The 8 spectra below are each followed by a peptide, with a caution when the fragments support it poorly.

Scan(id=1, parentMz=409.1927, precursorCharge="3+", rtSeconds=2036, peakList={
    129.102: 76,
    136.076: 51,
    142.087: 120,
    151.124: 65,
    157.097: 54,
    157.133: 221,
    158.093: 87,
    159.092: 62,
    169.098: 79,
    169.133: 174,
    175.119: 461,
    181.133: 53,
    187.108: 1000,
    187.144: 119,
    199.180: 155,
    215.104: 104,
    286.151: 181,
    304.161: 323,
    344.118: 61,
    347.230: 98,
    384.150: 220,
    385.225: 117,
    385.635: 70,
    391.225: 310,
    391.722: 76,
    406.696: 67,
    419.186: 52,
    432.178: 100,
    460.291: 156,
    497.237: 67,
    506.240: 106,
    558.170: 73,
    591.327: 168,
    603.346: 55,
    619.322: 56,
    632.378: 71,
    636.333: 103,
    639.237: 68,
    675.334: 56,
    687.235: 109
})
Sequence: DVLLQVDDER plus an aluminium ion in place of three protons (+23.958 Da), site not determined
Confidence: very likely, 90%
Protein: Myosin-9 (MYH9, P35579)
Taxon: Homo sapiens
Fragment ions: y1-NH3 at 158.093; y1 at 175.119; a2 at 187.108; b2 at 215.104; y2-H2O at 286.151; y2 at 304.161; y6-H2O 2+ at 384.150; y3 at 419.186; y8-H2O 2+ at 497.237; y8 2+ at 506.240; y4 at 558.170; y5-H2O at 639.237

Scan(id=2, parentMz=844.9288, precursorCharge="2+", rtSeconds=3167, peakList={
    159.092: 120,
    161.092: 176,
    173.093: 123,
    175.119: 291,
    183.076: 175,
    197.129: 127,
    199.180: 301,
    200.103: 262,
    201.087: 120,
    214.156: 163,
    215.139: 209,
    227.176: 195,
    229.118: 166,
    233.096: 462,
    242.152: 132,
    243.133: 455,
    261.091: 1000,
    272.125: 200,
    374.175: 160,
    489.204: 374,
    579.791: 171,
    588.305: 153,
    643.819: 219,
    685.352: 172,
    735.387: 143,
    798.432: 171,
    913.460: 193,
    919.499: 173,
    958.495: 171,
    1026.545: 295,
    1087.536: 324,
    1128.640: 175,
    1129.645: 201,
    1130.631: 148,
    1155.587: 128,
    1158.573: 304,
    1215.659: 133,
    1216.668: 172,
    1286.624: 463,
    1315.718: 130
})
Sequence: MEIDLKDLEAQIEAA
Confidence: near certain, 99%
Chemical formula: C72H121N17O27S
Monoisotopic mass: 1687.8339 Da
Precursor error: +5.4 ppm
Share of listed intensity explained: 63%
Protein: Myosin-10 (MYH10, P35580)
Taxon: Homo sapiens
Peptide ends: one end was not made by the enzyme
Stretches of unproven order: M1-E2, L5-L8, I12-E13
Fragment ions: y2 at 161.092; EA-CO internal at 173.093; EA-H2O internal at 183.076; AQ internal at 200.103; EA internal at 201.087; QI-CO internal at 214.156; EI-CO internal at 215.139; ID internal at 229.118; a2 at 233.096; QI internal at 242.152; EI internal at 243.133; b2 at 261.091; y3-H2O at 272.125; b3 at 374.175; b4 at 489.204; b10 2+ at 579.791; b11 2+ at 643.819; b8 at 958.495; b9 at 1087.536; b10 at 1158.573; b11 at 1286.624

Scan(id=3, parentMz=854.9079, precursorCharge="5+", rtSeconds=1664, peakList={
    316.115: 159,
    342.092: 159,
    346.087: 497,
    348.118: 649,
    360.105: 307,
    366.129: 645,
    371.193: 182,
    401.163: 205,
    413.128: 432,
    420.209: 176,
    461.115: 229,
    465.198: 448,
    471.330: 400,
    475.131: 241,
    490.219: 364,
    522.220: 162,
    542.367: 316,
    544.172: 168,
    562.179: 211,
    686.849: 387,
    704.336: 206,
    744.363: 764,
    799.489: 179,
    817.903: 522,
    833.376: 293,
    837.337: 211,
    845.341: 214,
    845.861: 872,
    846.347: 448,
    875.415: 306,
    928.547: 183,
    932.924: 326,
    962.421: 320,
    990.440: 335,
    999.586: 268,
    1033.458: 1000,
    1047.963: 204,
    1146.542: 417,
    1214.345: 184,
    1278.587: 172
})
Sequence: LAADEDDDDDDEEDDDEDDDDDDFDDEEAEEKAPVKK + an aluminium ion in place of three protons (+23.958 Da) (site open)
Confidence: toss-up, 40%
Fragment ions: ADE internal at 316.115; DED-H2O internal at 342.092; DDD internal at 346.087; DED internal at 360.105; b4 at 371.193; DDDD internal at 461.115; y4 at 471.330; DEDD internal at 475.131; y5 at 542.367; y12 2+ at 686.849; y13 2+ at 744.363; y14 2+ at 817.903; y15 2+ at 875.415; y8 at 928.547; y16 2+ at 932.924; y17 2+ at 990.440; y9 at 999.586; y18 2+ at 1047.963; b11 at 1214.345

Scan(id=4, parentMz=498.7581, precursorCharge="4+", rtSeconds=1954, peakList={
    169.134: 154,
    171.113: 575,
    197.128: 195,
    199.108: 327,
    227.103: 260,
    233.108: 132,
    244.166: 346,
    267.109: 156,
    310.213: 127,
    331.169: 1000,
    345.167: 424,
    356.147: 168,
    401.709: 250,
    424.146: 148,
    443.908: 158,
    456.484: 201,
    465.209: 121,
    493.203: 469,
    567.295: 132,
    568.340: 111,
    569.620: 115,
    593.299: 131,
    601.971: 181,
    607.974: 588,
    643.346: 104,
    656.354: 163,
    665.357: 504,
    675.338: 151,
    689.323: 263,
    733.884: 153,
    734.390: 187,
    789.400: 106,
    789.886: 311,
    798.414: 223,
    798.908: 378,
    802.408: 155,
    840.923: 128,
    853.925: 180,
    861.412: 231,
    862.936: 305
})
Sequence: VAPEEHPVLLTEAPLNPK with a calcium ion in place of two protons (+37.947 Da) (unlocalised)
Confidence: toss-up, 40%
Fragment ions: b2 at 171.113; y2 at 244.166; PVL internal at 310.213; PEE internal at 356.147; PEEH internal at 493.203; y10 2+ at 567.295; y5 at 568.340; y16 3+ at 607.974; y12-H2O 2+ at 656.354; y12 2+ at 665.357; PEEHPV internal at 689.323; y13 2+ at 733.884; y13 2+ iso1 at 734.390; y14-H2O 2+ at 789.400; y14-NH3 2+ at 789.886; y14 2+ at 798.414; y15-H2O 2+ at 853.925; y15 2+ at 862.936

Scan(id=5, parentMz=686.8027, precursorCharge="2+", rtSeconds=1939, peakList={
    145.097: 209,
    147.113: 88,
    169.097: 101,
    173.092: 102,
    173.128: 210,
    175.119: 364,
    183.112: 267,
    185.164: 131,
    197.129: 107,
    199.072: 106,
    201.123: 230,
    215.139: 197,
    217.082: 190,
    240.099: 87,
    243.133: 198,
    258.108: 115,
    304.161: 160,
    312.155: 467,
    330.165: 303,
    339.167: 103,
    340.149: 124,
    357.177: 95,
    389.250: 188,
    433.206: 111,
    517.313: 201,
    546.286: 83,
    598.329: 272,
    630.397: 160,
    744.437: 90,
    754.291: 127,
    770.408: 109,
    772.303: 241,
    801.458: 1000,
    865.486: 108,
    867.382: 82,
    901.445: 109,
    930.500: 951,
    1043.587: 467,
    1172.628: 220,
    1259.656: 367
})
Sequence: QEVMISDLEER with an aluminium ion in place of three protons (+23.958 Da) (unlocalised)
Confidence: very likely, 90%
Protein: Myosin-10 (MYH10, P35580)
Taxon: Homo sapiens
Fragment ions: y1 at 175.119; b2-H2O at 240.099; b2 at 258.108; y2 at 304.161; b3-H2O at 339.167; b3-NH3 at 340.149; b3 at 357.177; y3 at 433.206; y4 at 546.286; y6-H2O at 754.291; y6 at 772.303; y7-H2O at 867.382

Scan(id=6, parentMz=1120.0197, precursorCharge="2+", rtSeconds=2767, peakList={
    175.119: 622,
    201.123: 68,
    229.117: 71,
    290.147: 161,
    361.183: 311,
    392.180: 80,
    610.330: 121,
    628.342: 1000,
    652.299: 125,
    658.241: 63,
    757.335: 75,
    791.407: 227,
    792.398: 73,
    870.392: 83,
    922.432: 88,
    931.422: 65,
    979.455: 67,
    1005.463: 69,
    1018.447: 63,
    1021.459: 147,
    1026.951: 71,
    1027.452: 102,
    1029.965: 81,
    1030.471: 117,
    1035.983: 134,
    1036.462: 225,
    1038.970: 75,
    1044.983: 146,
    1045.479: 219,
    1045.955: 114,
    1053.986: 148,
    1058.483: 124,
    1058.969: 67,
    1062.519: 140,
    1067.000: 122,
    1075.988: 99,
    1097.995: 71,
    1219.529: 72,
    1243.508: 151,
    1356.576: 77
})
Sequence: no confident match

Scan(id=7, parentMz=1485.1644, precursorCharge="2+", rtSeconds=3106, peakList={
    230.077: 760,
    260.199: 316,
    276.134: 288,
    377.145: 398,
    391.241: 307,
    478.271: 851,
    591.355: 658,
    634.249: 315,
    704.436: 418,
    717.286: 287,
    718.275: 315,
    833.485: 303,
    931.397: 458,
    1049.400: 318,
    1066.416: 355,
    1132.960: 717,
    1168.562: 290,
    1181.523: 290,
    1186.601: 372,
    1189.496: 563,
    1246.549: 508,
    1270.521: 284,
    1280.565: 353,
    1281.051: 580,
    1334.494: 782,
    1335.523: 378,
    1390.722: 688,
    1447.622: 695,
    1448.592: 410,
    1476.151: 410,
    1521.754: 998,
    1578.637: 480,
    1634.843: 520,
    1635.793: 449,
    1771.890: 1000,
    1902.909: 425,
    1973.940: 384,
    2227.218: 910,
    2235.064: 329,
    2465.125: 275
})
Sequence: DNFQETMEAMHIMGFSHEEILSMLK isolated at M+1
Confidence: near certain, 99%
Chemical formula: C128H198N32O41S4
Monoisotopic mass: 2967.3275 Da
Share of listed intensity explained: 76%
Protein: Myosin-10 (MYH10, P35580)
Taxon: Homo sapiens
Stretches of unproven order: D1-N2, Q4-E5, T6-E8, G14-F15, S16-E18, L24-K25
Fragment ions: b2 at 230.077; y2 at 260.199; FQ internal at 276.134; b3 at 377.145; y3 at 391.241; y4 at 478.271; y5 at 591.355; b5 at 634.249; y6 at 704.436; b6-H2O at 717.286; b6-NH3 at 718.275; y7 at 833.485; b9-NH3 at 1049.400; b9 at 1066.416; b19 2+ at 1132.960; y10 at 1186.601; b20 2+ at 1189.496; b22-H2O 2+ at 1280.565; b22-NH3 2+ at 1281.051; b11 at 1334.494; y12 at 1390.722; b12 at 1447.622; prec-NH3 2+ at 1476.151; y13 at 1521.754; b13 at 1578.637; y14 at 1634.843; y15 at 1771.890; y16 at 1902.909; y17 at 1973.940

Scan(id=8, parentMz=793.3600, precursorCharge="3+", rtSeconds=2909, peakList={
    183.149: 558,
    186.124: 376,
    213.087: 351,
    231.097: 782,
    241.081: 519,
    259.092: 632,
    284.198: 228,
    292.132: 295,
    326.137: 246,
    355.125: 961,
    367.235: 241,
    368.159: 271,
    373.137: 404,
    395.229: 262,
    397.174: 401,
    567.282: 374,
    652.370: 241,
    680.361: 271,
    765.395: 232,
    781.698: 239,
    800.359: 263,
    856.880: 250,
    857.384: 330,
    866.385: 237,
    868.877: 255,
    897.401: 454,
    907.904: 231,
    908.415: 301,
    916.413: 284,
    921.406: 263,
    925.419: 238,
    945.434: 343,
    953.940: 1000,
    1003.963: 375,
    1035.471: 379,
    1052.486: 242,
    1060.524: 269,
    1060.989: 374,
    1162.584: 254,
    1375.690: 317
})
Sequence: EENVGLHQTLDQTLNELNC(+57.02)I with a calcium ion in place of two protons (+37.947 Da) (unlocalised)
Confidence: toss-up, 40%
Fragment ions: a2 at 231.097; b2-H2O at 241.081; b2 at 259.092; y2 at 292.132; b3-H2O at 355.125; b3 at 373.137; y14 2+ at 868.877; y15-H2O 2+ at 916.413; b16-H2O 2+ at 921.406; y15 2+ at 925.419; y16-NH3 2+ at 945.434; y16 2+ at 953.940; b18-NH3 2+ at 1035.471

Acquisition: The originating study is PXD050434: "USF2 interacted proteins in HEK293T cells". The analysed material came from Homo sapiens. Sample details: strain: HEK293T; material: cells; genotype: overexpression of GFP-USF2; treatment: GFP-Trap pull-down (bait GFP-USF2); extract: GFP-Trap eluate. Digestion was done with trypsin. Fragmentation was carried out by HCD, with Orbitrap Exploris 240 as the instrument.